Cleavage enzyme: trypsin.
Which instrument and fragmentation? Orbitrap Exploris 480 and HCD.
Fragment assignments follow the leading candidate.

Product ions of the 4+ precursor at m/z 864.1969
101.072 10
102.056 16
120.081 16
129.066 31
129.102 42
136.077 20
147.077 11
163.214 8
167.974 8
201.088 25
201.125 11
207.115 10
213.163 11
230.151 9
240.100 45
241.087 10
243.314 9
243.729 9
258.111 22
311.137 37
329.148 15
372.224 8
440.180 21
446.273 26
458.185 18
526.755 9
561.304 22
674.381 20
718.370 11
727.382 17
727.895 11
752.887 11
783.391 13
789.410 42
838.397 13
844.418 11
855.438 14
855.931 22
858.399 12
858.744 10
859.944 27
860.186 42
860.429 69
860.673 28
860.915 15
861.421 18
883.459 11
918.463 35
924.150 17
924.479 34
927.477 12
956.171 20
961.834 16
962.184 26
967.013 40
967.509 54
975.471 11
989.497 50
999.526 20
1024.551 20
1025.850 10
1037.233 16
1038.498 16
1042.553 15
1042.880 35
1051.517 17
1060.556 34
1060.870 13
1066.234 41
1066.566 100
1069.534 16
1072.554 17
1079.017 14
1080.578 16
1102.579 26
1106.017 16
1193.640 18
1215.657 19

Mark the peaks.
101.072,Q immonium
102.056,a1
136.077,Y immonium
201.088,AE internal
201.125,LS internal
230.151,TK internal
240.100,b2-H2O
241.087,b2-NH3
258.111,b2
311.137,b3-H2O
329.148,b3
440.180,b4-H2O
446.273,y4
458.185,b4
526.755,b9-NH3++
561.304,y5
674.381,y6
727.382,y13++
752.887,b13-NH3++
789.410,y7
859.944,p-NH3++++
918.463,y8
924.150,y24+++
924.479,y24+++ 13C
927.477,b24+++
961.834,y25+++
967.013,y17++
967.509,y17++ 13C
989.497,y9
999.526,y26+++
1042.553,y27+++
1042.880,y27+++ 13C
1051.517,b9-H2O
1060.870,b28+++
1066.234,y28+++
1066.566,y28+++ 13C
1069.534,b9
1080.578,y19++
1102.579,y10
1215.657,y11

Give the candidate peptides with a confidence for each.
EQAELLNRDPQNLSYTKHTLLAEDLDTAVR
Probability: 99%

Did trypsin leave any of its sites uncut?
Uncut after R8 and K17; total 2.